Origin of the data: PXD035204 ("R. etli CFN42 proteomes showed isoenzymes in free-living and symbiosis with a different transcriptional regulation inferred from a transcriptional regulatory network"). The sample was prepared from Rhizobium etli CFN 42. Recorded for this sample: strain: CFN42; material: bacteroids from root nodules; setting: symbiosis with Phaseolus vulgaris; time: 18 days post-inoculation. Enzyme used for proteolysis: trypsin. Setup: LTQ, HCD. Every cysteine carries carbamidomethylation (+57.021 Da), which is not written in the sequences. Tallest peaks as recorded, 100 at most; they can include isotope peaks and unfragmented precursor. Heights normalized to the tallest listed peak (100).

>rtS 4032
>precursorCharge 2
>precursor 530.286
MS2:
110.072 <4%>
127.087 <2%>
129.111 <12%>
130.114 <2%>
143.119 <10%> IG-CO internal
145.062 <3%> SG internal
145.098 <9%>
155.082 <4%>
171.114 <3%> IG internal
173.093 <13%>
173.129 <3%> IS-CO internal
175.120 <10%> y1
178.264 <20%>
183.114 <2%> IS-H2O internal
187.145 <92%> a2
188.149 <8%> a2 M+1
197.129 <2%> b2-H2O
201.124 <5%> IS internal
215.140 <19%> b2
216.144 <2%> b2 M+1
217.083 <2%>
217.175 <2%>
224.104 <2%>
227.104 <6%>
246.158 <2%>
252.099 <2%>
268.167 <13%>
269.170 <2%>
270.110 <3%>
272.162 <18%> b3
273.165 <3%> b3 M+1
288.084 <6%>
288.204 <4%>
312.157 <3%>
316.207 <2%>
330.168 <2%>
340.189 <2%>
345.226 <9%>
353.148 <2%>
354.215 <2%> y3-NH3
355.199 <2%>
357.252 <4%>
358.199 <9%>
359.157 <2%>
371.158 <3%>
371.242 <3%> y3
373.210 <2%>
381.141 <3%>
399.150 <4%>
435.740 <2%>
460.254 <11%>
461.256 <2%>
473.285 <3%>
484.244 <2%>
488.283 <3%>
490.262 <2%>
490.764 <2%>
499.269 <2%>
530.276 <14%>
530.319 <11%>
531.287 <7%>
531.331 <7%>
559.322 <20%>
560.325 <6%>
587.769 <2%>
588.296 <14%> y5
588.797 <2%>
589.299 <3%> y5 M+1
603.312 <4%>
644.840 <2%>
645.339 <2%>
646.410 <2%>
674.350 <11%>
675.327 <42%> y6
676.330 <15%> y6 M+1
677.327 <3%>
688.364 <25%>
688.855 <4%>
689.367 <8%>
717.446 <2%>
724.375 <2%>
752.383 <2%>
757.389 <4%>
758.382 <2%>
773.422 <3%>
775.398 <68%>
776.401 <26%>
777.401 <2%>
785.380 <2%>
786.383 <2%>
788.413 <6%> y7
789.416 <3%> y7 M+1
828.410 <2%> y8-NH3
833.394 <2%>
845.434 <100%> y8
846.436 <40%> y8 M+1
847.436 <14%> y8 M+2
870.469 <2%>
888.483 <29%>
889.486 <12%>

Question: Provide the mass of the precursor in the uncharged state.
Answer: Using (m/z − 1.00728) × 2, the mass is 1058.557 Da.

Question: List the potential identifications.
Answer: TIGISGCPVR [99%]
Looks chimeric with: ATLSEVDVAR (2+, m/z 530.79): 173.09 [b2], 246.16 [y2], 345.23 [y3], 373.21 [b4], 460.25 [y4], 559.32 [y5], 688.36 [y6], 775.40 [y7], 888.48 [y8]